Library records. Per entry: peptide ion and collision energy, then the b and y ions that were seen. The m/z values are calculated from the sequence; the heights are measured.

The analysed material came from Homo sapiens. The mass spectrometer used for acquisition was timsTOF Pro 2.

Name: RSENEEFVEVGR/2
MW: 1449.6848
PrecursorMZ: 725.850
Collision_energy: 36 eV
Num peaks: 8
706.388 69 y6
835.431 69 y7
991.448 97 b8
1078.516 42 y9
1120.491 75 b9
1207.559 100 y10
1276.580 65 b11
1294.591 49 y11

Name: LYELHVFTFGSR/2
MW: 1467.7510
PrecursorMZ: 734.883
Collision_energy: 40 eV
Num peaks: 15
277.155 87 b2
406.197 57 b3
466.241 73 y4
567.289 33 y5
656.340 45 b5
714.357 47 y6
755.409 33 b6
813.425 100 y7
902.477 49 b7
950.484 62 y8
1003.525 41 b8
1063.568 47 y9
1192.611 18 y10
1294.647 51 b11
1355.674 30 y11

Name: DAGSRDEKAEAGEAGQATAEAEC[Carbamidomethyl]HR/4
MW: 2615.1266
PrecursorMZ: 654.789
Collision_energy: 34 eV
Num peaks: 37
436.688 29 y7 2+
465.717 38 b9 2+
472.209 17 y3
487.211 33 y8 2+
487.226 4 b5
522.730 23 y9 2+
565.757 44 b11 2+
594.268 29 b12 2+
601.251 36 y4
602.253 17 b6
615.270 26 y11 2+
650.789 45 y12 2+
658.789 34 b13 2+
672.288 100 y5
694.308 32 b14 2+
722.819 29 b15 2+
731.295 29 b7
743.821 35 y14 2+
779.339 34 y15 2+
786.848 79 b16 2+
801.331 18 y6
822.366 25 b17 2+
843.860 20 y16 2+
859.390 28 b8
872.368 30 y7
872.890 29 b18 2+
908.409 27 b19 2+
930.428 17 b9
972.930 43 b20 2+
973.416 3 y8
1044.453 8 y9
1059.470 21 b10
1130.507 9 b11
1187.529 32 b12
1215.539 7 y23 2+
1229.533 21 y11
1387.608 12 b14

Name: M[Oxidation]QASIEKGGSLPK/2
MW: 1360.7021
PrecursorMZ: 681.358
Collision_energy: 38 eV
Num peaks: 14
276.101 52 b2
347.138 71 b3
434.170 36 b4
444.282 42 y4
558.325 72 y6
676.297 23 b6
686.420 63 y7
804.392 44 b7
815.462 6 y8
861.413 100 b8
928.546 45 y9
1015.578 100 y10
1086.615 41 y11
1118.551 25 b11

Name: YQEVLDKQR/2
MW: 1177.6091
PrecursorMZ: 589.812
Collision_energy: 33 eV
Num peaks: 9
292.129 34 b2
421.172 45 b3
431.272 93 y3
520.240 12 b4
546.299 36 y4
659.383 43 y5
758.452 69 y6
887.495 100 y7
1015.553 32 y8

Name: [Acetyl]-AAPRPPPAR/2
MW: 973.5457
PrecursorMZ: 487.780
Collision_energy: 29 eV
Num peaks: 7
438.246 26 b4
440.262 41 y4
535.299 19 b5
537.314 100 y5
729.404 24 b7
800.441 17 b8
861.505 18 y8

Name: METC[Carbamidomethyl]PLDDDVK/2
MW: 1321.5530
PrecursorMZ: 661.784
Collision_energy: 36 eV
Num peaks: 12
246.181 71 y2
261.090 100 b2
362.138 60 b3
476.235 58 y4
522.169 82 b4
591.262 45 y5
619.221 31 b5
704.346 85 y6
801.399 54 y7
961.430 39 y8
1062.477 55 y9
1191.520 6 y10

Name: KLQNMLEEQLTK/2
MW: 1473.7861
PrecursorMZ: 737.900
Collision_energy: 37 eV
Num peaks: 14
484.288 70 b4
489.303 57 y4
615.328 42 b5
618.346 84 y5
728.412 52 b6
857.455 20 b7
860.472 89 y7
986.498 10 b8
991.513 50 y8
1105.556 34 y9
1114.556 62 b9
1227.640 100 b10
1233.614 60 y10
1346.698 50 y11

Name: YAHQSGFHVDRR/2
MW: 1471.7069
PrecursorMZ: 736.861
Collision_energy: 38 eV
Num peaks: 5
331.220 60 y2
500.225 60 b4
886.464 100 y7
928.406 57 b8
1142.501 44 b10

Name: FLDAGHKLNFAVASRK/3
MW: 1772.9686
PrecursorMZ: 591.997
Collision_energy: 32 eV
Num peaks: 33
261.160 15 b2
280.679 29 y5 2+
303.214 15 y2
316.198 17 y6 2+
376.187 36 b3
389.732 15 y7 2+
390.246 16 y3
447.224 12 b4
461.283 34 y4
498.767 23 b9 2+
503.296 16 y9 2+
504.245 20 b5
560.352 46 y5
567.343 15 y10 2+
572.301 44 b10 2+
607.819 6 b11 2+
631.389 27 y6
635.873 25 y11 2+
641.304 12 b6
664.383 40 y12 2+
699.902 59 y13 2+
757.415 100 y14 2+
769.399 16 b7
778.457 14 y7
813.957 13 y15 2+
814.439 25 b15 2+
882.483 8 b8
892.500 21 y8
996.526 15 b9
1005.584 58 y9
1133.679 9 y10
1143.595 16 b10
1214.632 17 b11